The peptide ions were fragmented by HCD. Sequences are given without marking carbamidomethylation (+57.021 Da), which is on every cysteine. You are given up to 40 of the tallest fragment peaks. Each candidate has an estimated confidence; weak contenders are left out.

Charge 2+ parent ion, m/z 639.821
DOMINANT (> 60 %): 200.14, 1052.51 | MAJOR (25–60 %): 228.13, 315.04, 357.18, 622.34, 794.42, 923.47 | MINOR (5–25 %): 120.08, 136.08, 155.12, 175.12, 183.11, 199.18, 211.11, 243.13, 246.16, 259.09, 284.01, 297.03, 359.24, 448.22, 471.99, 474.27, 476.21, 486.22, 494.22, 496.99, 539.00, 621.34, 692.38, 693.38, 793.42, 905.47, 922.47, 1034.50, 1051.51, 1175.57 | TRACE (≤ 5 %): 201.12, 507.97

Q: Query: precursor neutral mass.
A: (m/z − 1.00728) × 2 = 1277.627 Da.

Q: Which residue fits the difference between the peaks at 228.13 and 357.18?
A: For a gap of 129.05, the match is glutamate (E), with residue mass 129.04.

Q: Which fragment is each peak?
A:
120.08,imm(F)
175.12,y1
200.14,a2
211.11,b2-NH3
228.13,b2
243.13,int LE
246.16,y2
259.09,int EE
357.18,b3
359.24,y3
474.27,y4
486.22,b4
621.34,y5
692.38,y6
793.42,y7
922.47,y8
1051.51,y9

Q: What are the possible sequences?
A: NLEETAFDIAR (0.99)